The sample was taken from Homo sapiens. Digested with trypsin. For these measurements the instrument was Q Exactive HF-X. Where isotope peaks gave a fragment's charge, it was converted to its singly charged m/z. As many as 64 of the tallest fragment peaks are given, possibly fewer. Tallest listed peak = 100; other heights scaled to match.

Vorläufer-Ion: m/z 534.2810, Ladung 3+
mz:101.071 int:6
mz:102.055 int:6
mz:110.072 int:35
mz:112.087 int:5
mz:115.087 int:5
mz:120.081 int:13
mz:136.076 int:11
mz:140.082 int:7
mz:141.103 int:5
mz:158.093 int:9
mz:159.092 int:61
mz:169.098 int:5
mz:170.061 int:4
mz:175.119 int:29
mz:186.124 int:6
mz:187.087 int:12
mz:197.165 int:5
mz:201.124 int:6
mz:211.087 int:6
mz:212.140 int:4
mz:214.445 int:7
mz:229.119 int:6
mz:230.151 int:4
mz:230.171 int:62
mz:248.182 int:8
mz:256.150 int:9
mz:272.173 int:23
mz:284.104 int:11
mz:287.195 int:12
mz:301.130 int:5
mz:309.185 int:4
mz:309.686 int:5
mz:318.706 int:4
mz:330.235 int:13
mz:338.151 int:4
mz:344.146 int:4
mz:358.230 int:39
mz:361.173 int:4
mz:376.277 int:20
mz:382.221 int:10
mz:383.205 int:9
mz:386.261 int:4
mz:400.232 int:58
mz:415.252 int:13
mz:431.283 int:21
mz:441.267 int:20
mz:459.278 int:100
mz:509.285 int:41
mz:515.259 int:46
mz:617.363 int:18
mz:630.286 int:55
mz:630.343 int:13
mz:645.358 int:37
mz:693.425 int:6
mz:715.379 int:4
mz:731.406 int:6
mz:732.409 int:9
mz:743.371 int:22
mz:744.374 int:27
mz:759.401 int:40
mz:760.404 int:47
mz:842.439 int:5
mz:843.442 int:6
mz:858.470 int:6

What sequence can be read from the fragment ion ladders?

The 3+ precursor ion, m/z 534.2810, has neutral mass 1599.821 Da.

We read the y series from the C-terminus, starting from water plus a proton (19.018):
y1 175.119: +156.101 = R
y2 272.173: +97.054 = P
y3 400.232: +128.059 = Q
y4 515.259: +115.027 = D
y5 630.286: +115.027 = D
y6 743.371: +113.085 = L/I
y7 842.439: +99.068 = V
From the last y ion to the intact peptide (MH+): 758.39 = a stretch that the mass alone does not identify

b series, N-terminal end first, starting from the mass of a proton (1.007):
b1 287.195: +286.188 = G with the terminal +229.16
b2 358.230: +71.035 = A
b3 459.278: +101.048 = T
b4 645.358: +186.080 = W
b5 759.401: +114.043 = N
b6 858.470: +99.069 = V

Answer: the peptide is [+229.1629]-GATWNVLDDQPR, with calculated mass 1599.821 Da. The ladders do not distinguish L from I.

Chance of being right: 99%
Peak identities: 459.278 b3, 230.171 intact tag, 159.092 immonium W, 400.232 y3, 630.286 y5, 515.259 y4, 759.401 b5, 358.230 b2, 645.358 b4, 175.119 y1, 272.173 y2, 743.371 y6, 431.283 a3, 441.267 b3-H2O, 617.363 a4, 330.235 a2, 287.195 b1, 382.221 y3-H2O, 158.093 y1-NH3, 383.205 y3-NH3, 101.071 immonium Q, 229.119 int(LD), 731.406 a5, 201.124 int(LD-CO), 858.470 b6, 301.130 int(WN), 842.439 y7, 112.087 immonium R-NH3, 344.146 int(LDD)